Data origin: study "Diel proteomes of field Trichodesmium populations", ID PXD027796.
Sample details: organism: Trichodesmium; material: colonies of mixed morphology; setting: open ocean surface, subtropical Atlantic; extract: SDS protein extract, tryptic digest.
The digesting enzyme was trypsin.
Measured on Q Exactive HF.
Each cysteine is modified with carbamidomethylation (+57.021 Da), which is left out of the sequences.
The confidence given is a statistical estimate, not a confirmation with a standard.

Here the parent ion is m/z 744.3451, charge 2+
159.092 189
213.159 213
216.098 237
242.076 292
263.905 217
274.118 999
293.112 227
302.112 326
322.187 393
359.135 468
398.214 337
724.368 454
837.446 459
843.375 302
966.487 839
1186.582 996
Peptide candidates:
1. DWGYELATTEFR (0.99)
Mods: none; Molecular formula: C68H94N16O22; Share of listed intensity explained: 77%; Bond coverage: 6 of 11; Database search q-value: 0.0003; Observed mass: 1486.676 Da
Fragment ions: 159.092 [Imm-W], 274.118 [a2], 293.112 [int YE], 302.112 [b2], 322.187 [y2], 359.135 [b3], 724.368 [y6], 837.446 [y7], 966.487 [y8], 1186.582 [y10]